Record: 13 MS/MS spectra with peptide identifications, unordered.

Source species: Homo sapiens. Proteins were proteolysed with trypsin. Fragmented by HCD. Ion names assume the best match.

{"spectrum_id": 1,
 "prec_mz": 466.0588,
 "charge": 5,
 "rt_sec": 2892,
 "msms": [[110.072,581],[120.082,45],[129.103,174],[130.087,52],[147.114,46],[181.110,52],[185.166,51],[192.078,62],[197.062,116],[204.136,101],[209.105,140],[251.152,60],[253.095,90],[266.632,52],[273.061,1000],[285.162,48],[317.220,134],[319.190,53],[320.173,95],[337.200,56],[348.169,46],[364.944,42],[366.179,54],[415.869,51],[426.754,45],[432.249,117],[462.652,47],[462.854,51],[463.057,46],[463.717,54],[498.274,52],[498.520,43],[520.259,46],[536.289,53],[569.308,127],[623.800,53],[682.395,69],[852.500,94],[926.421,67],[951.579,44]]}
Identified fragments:
m/z 110.072: H immonium
m/z 120.082: F immonium
m/z 129.103: y1-H2O
m/z 130.087: y1-NH3
m/z 147.114: y1
m/z 181.110: int. AH-CO
m/z 204.136: y2
m/z 209.105: int. AH
m/z 251.152: int. HL
m/z 253.095: int. HD
m/z 266.632: b5-NH3++
m/z 317.220: y3
m/z 319.190: b3-H2O
m/z 320.173: b3-NH3
m/z 337.200: b3
m/z 366.179: int. LHD
m/z 426.754: y8++
m/z 432.249: y4
m/z 462.652: parent-NH3^5
m/z 462.854: parent-NH3^5 isotope
m/z 463.057: parent-NH3^5 2nd isotope
m/z 569.308: y5
m/z 682.395: y6
m/z 852.500: y8
Peptide: KAHPDKDWFHLVGLLHDLGK
Estimated confidence: high, 90%
Modifications: none
Molecular formula: C109H164N30O27
Monoisotopic mass: 2325.2382 Da
Protein's organism: Homo sapiens

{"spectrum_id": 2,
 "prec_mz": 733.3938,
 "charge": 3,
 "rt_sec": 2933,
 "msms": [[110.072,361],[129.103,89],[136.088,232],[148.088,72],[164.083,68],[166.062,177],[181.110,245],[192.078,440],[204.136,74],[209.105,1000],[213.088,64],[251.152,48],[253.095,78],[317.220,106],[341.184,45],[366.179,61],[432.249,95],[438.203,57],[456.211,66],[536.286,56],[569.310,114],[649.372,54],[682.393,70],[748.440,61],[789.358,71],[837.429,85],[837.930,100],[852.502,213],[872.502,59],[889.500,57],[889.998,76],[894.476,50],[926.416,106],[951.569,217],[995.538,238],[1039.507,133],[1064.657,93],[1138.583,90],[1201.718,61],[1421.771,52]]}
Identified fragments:
m/z 110.072: H immonium
m/z 129.103: y1-H2O
m/z 181.110: a2
m/z 204.136: y2
m/z 209.105: b2
m/z 213.088: int. PD
m/z 251.152: int. HL
m/z 253.095: int. HD
m/z 317.220: y3
m/z 341.184: int. PDK
m/z 366.179: int. LHD
m/z 432.249: y4
m/z 456.211: int. PDKD
m/z 569.310: y5
m/z 682.393: y6
m/z 789.358: int. PDKDWF
m/z 852.502: y8
m/z 889.500: y15++
m/z 889.998: y15++ isotope
m/z 951.569: y9
m/z 995.538: y17++
m/z 1064.657: y10
m/z 1201.718: y11
Peptide: AHPDKDWFHLVGLLHDLGK
Estimated confidence: very high, 99%
Modifications: none
Molecular formula: C103H152N28O26
Monoisotopic mass: 2197.1433 Da
Protein's organism: Homo sapiens

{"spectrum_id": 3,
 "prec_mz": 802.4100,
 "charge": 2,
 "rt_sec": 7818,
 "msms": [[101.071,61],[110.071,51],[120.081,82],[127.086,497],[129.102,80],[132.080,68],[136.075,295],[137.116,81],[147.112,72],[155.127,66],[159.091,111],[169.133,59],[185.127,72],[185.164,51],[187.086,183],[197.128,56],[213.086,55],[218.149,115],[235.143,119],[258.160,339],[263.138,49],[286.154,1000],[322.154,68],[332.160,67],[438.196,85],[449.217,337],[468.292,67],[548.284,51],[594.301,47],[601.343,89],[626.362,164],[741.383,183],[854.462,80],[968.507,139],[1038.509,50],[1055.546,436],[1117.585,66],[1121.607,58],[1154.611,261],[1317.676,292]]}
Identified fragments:
m/z 110.071: H immonium
m/z 129.102: y1-H2O
m/z 136.075: Y immonium
m/z 147.112: y1
m/z 159.091: W immonium
m/z 185.127: int. IA
m/z 218.149: y2
m/z 235.143: int. YV-CO
m/z 258.160: a2
m/z 263.138: int. YV
m/z 286.154: b2
m/z 449.217: b3
m/z 468.292: y4
m/z 548.284: b4
m/z 626.362: y6
m/z 741.383: y7
m/z 854.462: y8
m/z 968.507: y9
m/z 1038.509: y10-NH3
m/z 1055.546: y10
m/z 1154.611: y11
m/z 1317.676: y12
Peptide: VWYVSNIDGTHIAK picked at isotope +1
Estimated confidence: high, 90%
Modifications: none
Molecular formula: C74H111N19O21
Monoisotopic mass: 1601.8202 Da
Protein's organism: Homo sapiens

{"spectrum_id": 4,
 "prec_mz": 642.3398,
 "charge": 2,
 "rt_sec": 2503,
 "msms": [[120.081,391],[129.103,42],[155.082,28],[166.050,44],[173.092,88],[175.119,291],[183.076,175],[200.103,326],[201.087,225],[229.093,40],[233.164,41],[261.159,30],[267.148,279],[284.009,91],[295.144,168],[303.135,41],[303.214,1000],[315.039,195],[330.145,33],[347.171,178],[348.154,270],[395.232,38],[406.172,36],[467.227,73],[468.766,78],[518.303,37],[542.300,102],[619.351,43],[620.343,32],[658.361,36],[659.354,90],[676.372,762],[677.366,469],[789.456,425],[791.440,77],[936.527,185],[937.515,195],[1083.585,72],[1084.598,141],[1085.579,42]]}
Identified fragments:
m/z 120.081: F immonium
m/z 173.092: a2
m/z 175.119: y1
m/z 183.076: b2-H2O
m/z 201.087: b2
m/z 233.164: int. FL-CO
m/z 261.159: int. FL
m/z 267.148: int. FF-CO
m/z 295.144: int. FF
m/z 303.214: y2
m/z 330.145: b3-H2O
m/z 348.154: b3
m/z 395.232: y7++
m/z 468.766: y8++
m/z 518.303: y4
m/z 542.300: y9++
m/z 619.351: y5
m/z 658.361: y6-H2O
m/z 676.372: y6
m/z 789.456: y7
m/z 936.527: y8
m/z 1083.585: y9
Peptide: AQ[Deamidated]FFLGTTNKR
Estimated confidence: very high, 98%
Modifications: deamidation on Q2
Molecular formula: C58H90N16O17
Monoisotopic mass: 1282.6670 Da
Protein's organism: Homo sapiens

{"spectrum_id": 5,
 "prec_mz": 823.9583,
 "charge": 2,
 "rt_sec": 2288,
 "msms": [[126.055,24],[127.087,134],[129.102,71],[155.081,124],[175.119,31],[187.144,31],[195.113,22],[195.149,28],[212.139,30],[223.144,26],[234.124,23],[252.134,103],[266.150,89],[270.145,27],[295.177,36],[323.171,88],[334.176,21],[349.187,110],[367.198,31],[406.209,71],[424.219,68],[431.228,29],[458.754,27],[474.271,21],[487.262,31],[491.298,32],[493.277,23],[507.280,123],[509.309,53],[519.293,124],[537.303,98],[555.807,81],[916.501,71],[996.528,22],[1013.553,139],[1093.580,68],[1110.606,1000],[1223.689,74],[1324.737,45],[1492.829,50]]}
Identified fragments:
m/z 127.087: a2
m/z 155.081: b2
m/z 175.119: y1
m/z 195.113: int. PP
m/z 234.124: b3-H2O
m/z 252.134: b3
m/z 266.150: int. PPA
m/z 270.145: int. PAT
m/z 295.177: a4
m/z 323.171: b4
m/z 367.198: int. PPAT
m/z 406.209: b5-H2O
m/z 424.219: b5
m/z 458.754: y8++
m/z 493.277: int. PPAQV
m/z 507.280: y9++
m/z 509.309: a6
m/z 519.293: b6-H2O
m/z 537.303: b6
m/z 555.807: y10++
m/z 916.501: y8
m/z 996.528: y9-NH3
m/z 1013.553: y9
m/z 1093.580: y10-NH3
m/z 1110.606: y10
m/z 1223.689: y11
m/z 1324.737: y12
m/z 1492.829: y14
Peptide: GPPATLPPPAQVQAFR
Estimated confidence: very high, 99%
Modifications: none
Molecular formula: C76H119N21O20
Monoisotopic mass: 1645.8940 Da
Protein's organism: Homo sapiens

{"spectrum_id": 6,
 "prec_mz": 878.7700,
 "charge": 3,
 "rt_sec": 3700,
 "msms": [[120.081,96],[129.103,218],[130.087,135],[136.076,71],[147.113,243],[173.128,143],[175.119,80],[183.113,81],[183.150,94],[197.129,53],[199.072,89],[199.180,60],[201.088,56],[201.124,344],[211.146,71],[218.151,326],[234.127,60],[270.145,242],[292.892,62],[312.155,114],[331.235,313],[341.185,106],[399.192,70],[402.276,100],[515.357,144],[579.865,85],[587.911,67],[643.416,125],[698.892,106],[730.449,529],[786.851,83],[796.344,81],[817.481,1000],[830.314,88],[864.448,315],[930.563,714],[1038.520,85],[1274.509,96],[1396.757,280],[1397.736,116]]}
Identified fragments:
m/z 129.103: y1-H2O
m/z 130.087: y1-NH3
m/z 136.076: Y immonium
m/z 147.113: y1
m/z 199.072: b2-H2O
m/z 201.124: y2-NH3
m/z 218.151: y2
m/z 312.155: b3-H2O
m/z 331.235: y3
m/z 399.192: b4-H2O
m/z 402.276: y4
m/z 515.357: y5
m/z 643.416: y6
m/z 730.449: y7
m/z 817.481: y8
m/z 930.563: y9
Peptide: ESLSSDEQDHYLDALLSSQLALAK picked at isotope +1
Estimated confidence: high, 85%
Next best: ESLSSDEQ[Deamidated]DHYLDALLSSQLALAK (very low, 5%)
Deamidation and a 13C precursor both add about 1 Da.
Modifications: none
Molecular formula: C113H181N29O43
Monoisotopic mass: 2632.2868 Da
Protein's organism: Homo sapiens

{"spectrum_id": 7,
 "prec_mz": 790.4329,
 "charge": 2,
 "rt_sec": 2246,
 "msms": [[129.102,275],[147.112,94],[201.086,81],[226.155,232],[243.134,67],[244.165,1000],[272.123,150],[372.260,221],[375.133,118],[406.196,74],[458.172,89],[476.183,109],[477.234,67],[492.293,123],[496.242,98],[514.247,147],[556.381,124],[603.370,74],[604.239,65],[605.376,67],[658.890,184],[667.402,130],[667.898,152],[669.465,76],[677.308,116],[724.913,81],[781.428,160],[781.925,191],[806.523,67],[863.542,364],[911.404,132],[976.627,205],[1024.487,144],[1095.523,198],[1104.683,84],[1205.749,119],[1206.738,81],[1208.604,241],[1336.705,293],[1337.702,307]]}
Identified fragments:
m/z 129.102: y1-H2O
m/z 147.112: y1
m/z 226.155: y2-H2O
m/z 244.165: y2
m/z 372.260: y3
m/z 375.133: b3
m/z 458.172: b4-H2O
m/z 476.183: b4
m/z 556.381: y5
m/z 603.370: y11++
m/z 604.239: b5
m/z 658.890: y12-NH3++
m/z 667.402: y12++
m/z 667.898: y12++ isotope
m/z 669.465: y6
m/z 724.913: y13++
m/z 781.428: parent-H2O++
m/z 781.925: parent-NH3++
m/z 806.523: y7
m/z 863.542: y8
m/z 911.404: b8
m/z 976.627: y9
m/z 1024.487: b9
m/z 1095.523: b10
m/z 1104.683: y10
m/z 1208.604: b11
m/z 1336.705: b12
m/z 1337.702: b12 isotope
Peptide: MDQTQLGHLALKPK
Estimated confidence: very high, 99%
Modifications: none
Molecular formula: C69H118N20O20S
Monoisotopic mass: 1578.8552 Da
Protein's organism: Homo sapiens

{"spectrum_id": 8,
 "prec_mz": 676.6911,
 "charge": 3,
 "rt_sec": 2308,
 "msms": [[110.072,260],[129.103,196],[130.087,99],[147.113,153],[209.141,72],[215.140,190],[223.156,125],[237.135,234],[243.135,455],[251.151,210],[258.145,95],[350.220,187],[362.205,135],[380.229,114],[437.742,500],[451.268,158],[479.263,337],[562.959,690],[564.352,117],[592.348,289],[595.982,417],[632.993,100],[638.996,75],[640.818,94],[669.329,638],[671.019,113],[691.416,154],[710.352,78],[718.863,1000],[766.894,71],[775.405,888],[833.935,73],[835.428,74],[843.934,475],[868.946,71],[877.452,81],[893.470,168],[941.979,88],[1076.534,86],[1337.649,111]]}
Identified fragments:
m/z 110.072: H immonium
m/z 129.103: y1-H2O
m/z 130.087: y1-NH3
m/z 147.113: y1
m/z 209.141: int. VH-CO
m/z 215.140: a2
m/z 223.156: int. HL-CO
m/z 237.135: int. VH
m/z 243.135: b2
m/z 251.151: int. HL
m/z 258.145: y2-NH3
m/z 350.220: int. VHL
m/z 362.205: y3
m/z 380.229: y6++
m/z 437.742: y7++
m/z 451.268: a4
m/z 479.263: b4
m/z 562.959: y15+++
m/z 564.352: a5
m/z 592.348: b5
m/z 595.982: y16+++
m/z 638.996: y17+++
m/z 640.818: y11++
m/z 669.329: y12++
m/z 671.019: parent-NH3+++
m/z 691.416: b6
m/z 710.352: y13-NH3++
m/z 718.863: y13++
m/z 766.894: y14-NH3++
m/z 775.405: y14++
m/z 833.935: b15++
m/z 835.428: y15-NH3++
m/z 843.934: y15++
m/z 877.452: b16++
m/z 893.470: y16++
m/z 1076.534: y9
m/z 1337.649: y12
Peptide: LEVHLVGGFSDDRQLSQK
Estimated confidence: very high, 99%
Modifications: none
Molecular formula: C88H142N26O29
Monoisotopic mass: 2027.0436 Da
Protein's organism: Homo sapiens

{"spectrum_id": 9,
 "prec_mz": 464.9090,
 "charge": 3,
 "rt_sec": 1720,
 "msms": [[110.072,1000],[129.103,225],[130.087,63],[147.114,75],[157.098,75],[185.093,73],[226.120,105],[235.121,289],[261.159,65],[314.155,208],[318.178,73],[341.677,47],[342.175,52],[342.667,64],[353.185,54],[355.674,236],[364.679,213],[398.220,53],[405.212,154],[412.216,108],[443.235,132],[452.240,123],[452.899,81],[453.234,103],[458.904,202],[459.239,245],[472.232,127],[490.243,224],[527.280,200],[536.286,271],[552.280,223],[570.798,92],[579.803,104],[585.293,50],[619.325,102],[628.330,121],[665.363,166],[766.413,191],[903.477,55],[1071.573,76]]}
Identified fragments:
m/z 110.072: H immonium
m/z 129.103: y1-H2O
m/z 130.087: y1-NH3
m/z 147.114: y1
m/z 157.098: int. PS-CO
m/z 185.093: int. PS
m/z 235.121: b2
m/z 261.159: y2
m/z 314.155: b6++
m/z 318.178: y3
m/z 353.185: int. PSPA
m/z 355.674: b7-H2O++
m/z 364.679: b7++
m/z 405.212: y4
m/z 412.216: b8-H2O++
m/z 443.235: y8-H2O++
m/z 452.240: y8++
m/z 458.904: parent-H2O+++
m/z 459.239: parent-H2O+++ isotope
m/z 472.232: b5-H2O
m/z 490.243: b5
m/z 527.280: y10-H2O++
m/z 536.286: y10++
m/z 552.280: y5
m/z 570.798: y11-H2O++
m/z 579.803: y11++
m/z 619.325: y12-H2O++
m/z 628.330: y12++
m/z 665.363: y6
m/z 766.413: y7
m/z 903.477: y8
m/z 1071.573: y10
Peptide: HPSPAHTLFSGNK
Estimated confidence: very high, 99%
Modifications: none
Molecular formula: C62H93N19O18
Monoisotopic mass: 1391.6946 Da
Protein's organism: Homo sapiens

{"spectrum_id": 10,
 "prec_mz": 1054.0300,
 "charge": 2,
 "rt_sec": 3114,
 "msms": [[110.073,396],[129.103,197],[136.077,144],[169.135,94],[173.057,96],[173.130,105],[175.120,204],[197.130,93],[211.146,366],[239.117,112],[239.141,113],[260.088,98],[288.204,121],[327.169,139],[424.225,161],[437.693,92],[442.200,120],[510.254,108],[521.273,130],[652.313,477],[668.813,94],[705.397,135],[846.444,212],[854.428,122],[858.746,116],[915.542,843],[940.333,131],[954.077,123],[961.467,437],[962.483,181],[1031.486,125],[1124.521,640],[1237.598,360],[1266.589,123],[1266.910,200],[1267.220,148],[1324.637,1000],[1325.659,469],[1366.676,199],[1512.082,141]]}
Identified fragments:
m/z 136.077: Y immonium
m/z 175.120: y1
m/z 239.141: b2-H2O
m/z 288.204: y2
m/z 424.225: b5-H2O
m/z 521.273: b6-H2O
m/z 652.313: b7-H2O
m/z 846.444: y7
m/z 961.467: y8
m/z 1124.521: y9
m/z 1237.598: y10
m/z 1324.637: y11
Peptide: [Acetyl]-TLAGGPMISIYDAETEQLR
Estimated confidence: high, 90%
Modifications: acetylation on the N-terminus
Molecular formula: C91H147N23O32S
Monoisotopic mass: 2106.0303 Da
Protein's organism: Homo sapiens

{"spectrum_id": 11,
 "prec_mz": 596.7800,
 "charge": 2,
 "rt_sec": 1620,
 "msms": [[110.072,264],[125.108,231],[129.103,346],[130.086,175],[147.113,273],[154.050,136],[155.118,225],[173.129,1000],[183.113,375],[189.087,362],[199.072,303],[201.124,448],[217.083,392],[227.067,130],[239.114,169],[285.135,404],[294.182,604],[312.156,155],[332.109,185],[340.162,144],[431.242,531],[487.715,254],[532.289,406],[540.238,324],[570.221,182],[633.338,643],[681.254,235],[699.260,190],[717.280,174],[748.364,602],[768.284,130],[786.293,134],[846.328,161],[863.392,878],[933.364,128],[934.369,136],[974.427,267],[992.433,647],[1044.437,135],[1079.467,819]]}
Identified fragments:
m/z 110.072: H immonium
m/z 129.103: y1-H2O
m/z 130.086: y1-NH3
m/z 147.113: y1
m/z 173.129: a2
m/z 183.113: b2-H2O
m/z 189.087: int. SE-CO
m/z 199.072: int. SE-H2O
m/z 201.124: b2
m/z 217.083: int. SE
m/z 239.114: int. TH
m/z 285.135: int. HF
m/z 294.182: y2
m/z 312.156: b3-H2O
m/z 332.109: int. SED
m/z 340.162: int. TTH
m/z 431.242: y3
m/z 487.715: y8-H2O++
m/z 532.289: y4
m/z 540.238: y9++
m/z 633.338: y5
m/z 748.364: y6
m/z 863.392: y7
m/z 974.427: y8-H2O
m/z 992.433: y8
m/z 1079.467: y9
Peptide: LSEDDTTHFK
Estimated confidence: very high, 99%
Modifications: none
Molecular formula: C51H77N13O20
Monoisotopic mass: 1191.5408 Da
Protein's organism: Homo sapiens

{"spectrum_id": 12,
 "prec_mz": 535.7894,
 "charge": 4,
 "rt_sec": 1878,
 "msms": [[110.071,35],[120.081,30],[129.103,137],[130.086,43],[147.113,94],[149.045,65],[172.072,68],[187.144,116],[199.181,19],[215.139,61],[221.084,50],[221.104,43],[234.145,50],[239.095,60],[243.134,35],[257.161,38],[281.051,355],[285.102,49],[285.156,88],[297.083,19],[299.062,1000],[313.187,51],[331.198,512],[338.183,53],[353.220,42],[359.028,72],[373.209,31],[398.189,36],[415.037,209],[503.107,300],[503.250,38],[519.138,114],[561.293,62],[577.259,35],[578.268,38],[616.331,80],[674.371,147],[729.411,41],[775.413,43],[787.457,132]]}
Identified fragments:
m/z 110.071: H immonium
m/z 129.103: y1-H2O
m/z 130.086: y1-NH3
m/z 147.113: y1
m/z 221.104: b2-CH4SO
m/z 234.145: y2
m/z 285.102: b2
m/z 313.187: y3-H2O
m/z 331.198: y3
m/z 398.189: b3
m/z 503.250: y5
m/z 616.331: y6
m/z 729.411: y7
Peptide: M[Oxidation]HLAHSTLKPAAHLIGDPSK
Estimated confidence: high, 90%
Modifications: oxidation on M1
Molecular formula: C94H154N28O27S
Monoisotopic mass: 2139.1259 Da
Protein's organism: Homo sapiens

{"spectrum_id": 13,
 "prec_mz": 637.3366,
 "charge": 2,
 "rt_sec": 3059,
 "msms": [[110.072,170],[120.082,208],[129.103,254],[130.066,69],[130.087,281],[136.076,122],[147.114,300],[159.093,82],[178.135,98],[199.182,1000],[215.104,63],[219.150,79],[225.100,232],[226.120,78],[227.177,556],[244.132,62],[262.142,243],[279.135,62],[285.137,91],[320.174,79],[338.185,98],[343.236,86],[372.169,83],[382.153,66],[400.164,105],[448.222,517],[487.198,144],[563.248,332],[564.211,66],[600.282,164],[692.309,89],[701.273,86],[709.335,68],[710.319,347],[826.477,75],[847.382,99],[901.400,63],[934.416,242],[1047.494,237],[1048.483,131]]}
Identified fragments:
m/z 110.072: H immonium
m/z 120.082: F immonium
m/z 129.103: y1-H2O
m/z 130.087: y1-NH3
m/z 147.114: y1
m/z 159.093: W immonium
m/z 199.182: a2
m/z 225.100: int. SH
m/z 227.177: b2
m/z 244.132: y2-H2O
m/z 262.142: y2
m/z 285.137: int. HF
m/z 320.174: int. LSH-H2O
m/z 338.185: int. LSH
m/z 372.169: int. SHF
m/z 400.164: int. HFN[Deamidated]
m/z 448.222: y3
m/z 487.198: int. SHFN[Deamidated]
m/z 563.248: y4
m/z 564.211: int. FN[Deamidated]WD
m/z 692.309: y5-H2O
m/z 710.319: y5
m/z 847.382: y6
m/z 934.416: y7
m/z 1047.494: y8
Peptide: ILLSHFN[Deamidated]WDK
Estimated confidence: very high, 99%
Modifications: deamidation on N7
Molecular formula: C61H88N14O16
Monoisotopic mass: 1272.6503 Da
Protein's organism: Homo sapiens